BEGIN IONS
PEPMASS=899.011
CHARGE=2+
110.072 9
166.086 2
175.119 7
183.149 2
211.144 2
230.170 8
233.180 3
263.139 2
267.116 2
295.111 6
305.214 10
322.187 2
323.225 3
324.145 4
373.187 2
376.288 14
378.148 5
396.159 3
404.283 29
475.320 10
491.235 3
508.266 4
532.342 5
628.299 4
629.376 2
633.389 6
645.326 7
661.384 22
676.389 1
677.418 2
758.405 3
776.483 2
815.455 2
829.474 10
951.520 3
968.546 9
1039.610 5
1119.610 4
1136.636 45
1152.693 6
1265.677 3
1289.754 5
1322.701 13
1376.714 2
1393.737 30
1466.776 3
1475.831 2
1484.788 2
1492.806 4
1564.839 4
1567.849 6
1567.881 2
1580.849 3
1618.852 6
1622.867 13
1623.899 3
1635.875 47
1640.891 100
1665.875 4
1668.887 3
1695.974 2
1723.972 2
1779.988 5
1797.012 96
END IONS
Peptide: [+304.2071]-VAGEPAPIIHWFR - confident, 99%
PTMs: a TMTpro tag on the N-terminus
Elemental formula: C80[13C]7H130N20[15N]2O19
Calculated mass: 1796.0058 Da
Explained intensity: 60%
Species: Python bivittatus
Neutral mass: 1796.007 Da
Stretches of unproven order: P5-A6, P7-I8
Assigned peaks: 110.072 = Imm-H | 175.119 = y1 | 183.149 = PI-CO internal | 211.144 = PI internal | 305.214 = whole tag | 322.187 = y2 | 324.145 = HW internal | 376.288 = a1 | 404.283 = b1 | 475.320 = b2 | 491.235 = y3-NH3 | 508.266 = y3 | 532.342 = b3 | 628.299 = y4-NH3 | 629.376 = PAPIIH internal | 633.389 = a4 | 645.326 = y4 | 661.384 = b4 | 758.405 = y5 | 829.474 = b6 | 951.520 = y7-NH3 | 968.546 = y7 | 1039.610 = b8 | 1119.610 = y9-NH3 | 1136.636 = y9 | 1152.693 = b9 | 1265.677 = y10 | 1289.754 = b10 | 1322.701 = y11 | 1376.714 = y12-NH3 | 1393.737 = y12 | 1475.831 = b11 | 1797.012 = parent

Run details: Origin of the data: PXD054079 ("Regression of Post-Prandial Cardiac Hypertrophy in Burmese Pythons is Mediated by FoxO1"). Sample: Python bivittatus. Cleavage enzyme: trypsin. The instrument used was Q Exactive HF-X. Processing: isotope clusters collapsed and converted to charge 1; other peaks left as measured.